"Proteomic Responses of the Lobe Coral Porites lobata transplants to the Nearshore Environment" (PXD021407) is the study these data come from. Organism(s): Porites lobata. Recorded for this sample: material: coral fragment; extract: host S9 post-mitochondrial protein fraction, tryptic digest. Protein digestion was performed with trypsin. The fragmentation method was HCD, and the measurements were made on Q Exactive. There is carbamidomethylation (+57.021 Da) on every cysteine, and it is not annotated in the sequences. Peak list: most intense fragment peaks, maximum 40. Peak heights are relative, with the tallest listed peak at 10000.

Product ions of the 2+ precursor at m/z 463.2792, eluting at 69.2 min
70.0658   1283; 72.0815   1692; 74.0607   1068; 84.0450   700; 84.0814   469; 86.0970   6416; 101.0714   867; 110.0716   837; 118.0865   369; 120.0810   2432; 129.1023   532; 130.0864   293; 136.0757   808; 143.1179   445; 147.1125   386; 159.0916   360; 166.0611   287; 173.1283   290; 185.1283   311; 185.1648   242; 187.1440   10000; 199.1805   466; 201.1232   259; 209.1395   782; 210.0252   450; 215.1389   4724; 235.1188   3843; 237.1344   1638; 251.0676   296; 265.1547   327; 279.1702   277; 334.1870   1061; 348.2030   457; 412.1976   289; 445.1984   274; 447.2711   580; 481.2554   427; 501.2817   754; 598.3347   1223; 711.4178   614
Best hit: TLIPHVFV (prob. 0.98)
PTMs: none; Theoretical neutral mass: 924.5433 Da; Precursor mass error: +0.6 ppm; Bonds covered: 5 of 7; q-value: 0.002; Protein match: Uncharacterized protein (PLOB_00044706, A0ABN8PKG7); Specificity: one end was not made by the enzyme
Fragment assignments: P immonium (70.0658); V immonium (72.0815); a1 (74.0607); L/I immonium (86.0970); H immonium (110.0716); y1 (118.0865); F immonium (120.0810); a2 (187.1440); int(HV-28) (209.1395); b2 (215.1389); int(PH) (235.1188); int(HV) (237.1344); y2 (265.1547); int(PHV) (334.1870); int(IPH) (348.2030); int(IPHV) (447.2711); int(PHVF) (481.2554); y4 (501.2817); y5 (598.3347); y6 (711.4178)